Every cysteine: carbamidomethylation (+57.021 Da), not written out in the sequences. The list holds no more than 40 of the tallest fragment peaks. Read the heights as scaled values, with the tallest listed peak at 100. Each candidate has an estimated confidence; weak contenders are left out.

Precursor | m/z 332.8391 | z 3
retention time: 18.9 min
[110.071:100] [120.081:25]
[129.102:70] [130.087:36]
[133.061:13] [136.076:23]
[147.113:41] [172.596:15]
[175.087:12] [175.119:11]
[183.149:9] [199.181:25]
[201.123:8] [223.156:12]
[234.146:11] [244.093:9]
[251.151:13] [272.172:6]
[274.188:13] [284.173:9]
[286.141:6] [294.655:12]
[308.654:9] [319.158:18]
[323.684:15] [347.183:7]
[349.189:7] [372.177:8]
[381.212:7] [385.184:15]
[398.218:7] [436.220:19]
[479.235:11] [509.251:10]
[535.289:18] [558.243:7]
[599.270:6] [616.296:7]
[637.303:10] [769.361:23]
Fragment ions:
110.07,immonium H
120.08,immonium F
129.10,y1-H2O
130.09,y1-NH3
147.11,y1
223.16,a2
234.15,y2
251.15,b2
308.65,b5(2+)
347.18,b3-H2O
381.21,y3
479.24,b4
599.27,b5-NH3
616.30,b5
Shortlist:
1) HLNNHFSK, firm, 99%
Monoisotopic mass: 995.4937 Da
Precursor mass error: +1.8 ppm
Matched intensity: 52%
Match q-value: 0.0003

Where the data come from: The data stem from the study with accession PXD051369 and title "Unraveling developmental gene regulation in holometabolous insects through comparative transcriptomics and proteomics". Sample: Bombyx mori. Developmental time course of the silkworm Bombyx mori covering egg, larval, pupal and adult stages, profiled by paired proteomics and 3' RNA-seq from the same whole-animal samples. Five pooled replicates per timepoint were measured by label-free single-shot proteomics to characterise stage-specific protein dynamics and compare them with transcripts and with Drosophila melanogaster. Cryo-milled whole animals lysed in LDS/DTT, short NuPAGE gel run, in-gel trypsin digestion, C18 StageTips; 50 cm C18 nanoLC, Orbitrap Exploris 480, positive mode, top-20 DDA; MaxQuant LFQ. The protease used was trypsin. Acquisition: HCD on Orbitrap Exploris 480.